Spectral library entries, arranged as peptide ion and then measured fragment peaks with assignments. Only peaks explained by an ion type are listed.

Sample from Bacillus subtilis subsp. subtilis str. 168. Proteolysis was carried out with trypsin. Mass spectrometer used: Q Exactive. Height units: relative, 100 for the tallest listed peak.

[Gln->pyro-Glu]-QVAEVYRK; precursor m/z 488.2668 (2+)
102.055 = 38 "imm E"
129.102 = 83 "y1-H2O"
130.086 = 30 "y1-NH3"
136.076 = 9 "imm Y"
147.113 = 47 "y1"
183.113 = 100 "a2"
211.108 = 14 "b2"
254.150 = 18 "a3"
282.145 = 32 "b3"
303.212 = 15 "y2"
411.184 = 20 "b4"
449.252 = 7 "y3-NH3"
466.278 = 93 "y3"
565.346 = 95 "y4"
676.372 = 15 "y5-H2O"
694.388 = 50 "y5"
765.426 = 32 "y6"
Conf.: near certain, 99%

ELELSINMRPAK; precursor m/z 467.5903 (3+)
102.056 = 44 "a1"
129.102 = 23 "y1-H2O"
130.086 = 7 "y1-NH3"
147.113 = 23 "y1"
201.123 = 28 "y2-NH3"
215.139 = 100 "a2"
225.123 = 35 "b2-H2O"
243.134 = 12 "b2"
415.239 = 8 "y7²⁺"
458.756 = 15 "y8²⁺"
471.300 = 8 "y4"
716.385 = 66 "y6"
829.475 = 7 "y7"
Conf.: near certain, 99%

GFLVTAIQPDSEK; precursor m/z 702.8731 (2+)
101.071 = 8 "imm Q"
102.055 = 5 "imm E"
120.081 = 49 "imm F"
129.102 = 31 "y1-H2O"
130.087 = 12 "y1-NH3"
145.097 = 5 "internal TA-CO"
147.113 = 20 "y1"
173.092 = 6 "internal TA"
173.129 = 14 "internal VT-CO"
177.102 = 39 "a2"
183.113 = 6 "internal VT-H2O"
185.165 = 18 "internal LV-CO"
201.124 = 15 "internal VT"
205.097 = 75 "b2"
213.160 = 8 "internal LV"
258.146 = 6 "y2-H2O"
261.158 = 6 "internal FL"
318.180 = 76 "b3"
363.187 = 12 "y3"
429.161 = 5 "internal PDSE"
557.254 = 5 "y5-H2O"
575.267 = 100 "y5"
685.313 = 4 "y6-H2O"
686.301 = 24 "y6-NH3"
816.402 = 22 "y7"
887.442 = 17 "y8"
988.493 = 71 "y9"
1087.562 = 15 "y10"
Conf.: near certain, 99%